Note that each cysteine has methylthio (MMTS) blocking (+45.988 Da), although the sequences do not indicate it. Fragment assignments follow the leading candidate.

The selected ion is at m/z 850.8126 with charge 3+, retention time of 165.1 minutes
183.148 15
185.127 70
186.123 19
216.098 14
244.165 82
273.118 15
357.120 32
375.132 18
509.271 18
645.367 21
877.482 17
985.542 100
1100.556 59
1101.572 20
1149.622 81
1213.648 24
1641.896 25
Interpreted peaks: y2 = 244.165 | y6 = 645.367 | y10 = 1149.622 | y15++ = 877.482 | b2 = 185.127 | int SQ = 216.098 | int SQG = 273.118
Candidates:
1) LASQGINLLYSLKPLFFSSNLPK - about even
Measured neutral mass: 2549.416 Da

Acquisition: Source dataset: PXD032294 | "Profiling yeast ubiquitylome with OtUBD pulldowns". Biological source: Saccharomyces cerevisiae. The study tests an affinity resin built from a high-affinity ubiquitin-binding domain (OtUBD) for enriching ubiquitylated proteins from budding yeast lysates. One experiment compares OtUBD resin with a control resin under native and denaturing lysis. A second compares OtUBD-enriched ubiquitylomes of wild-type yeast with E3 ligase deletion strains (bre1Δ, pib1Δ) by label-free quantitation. Experimental condition: material: whole cell lysate, affinity pulldown eluate; medium: YPD; time: mid-exponential phase. The digesting enzyme was trypsin. The experiment used Q Exactive as its mass spectrometer.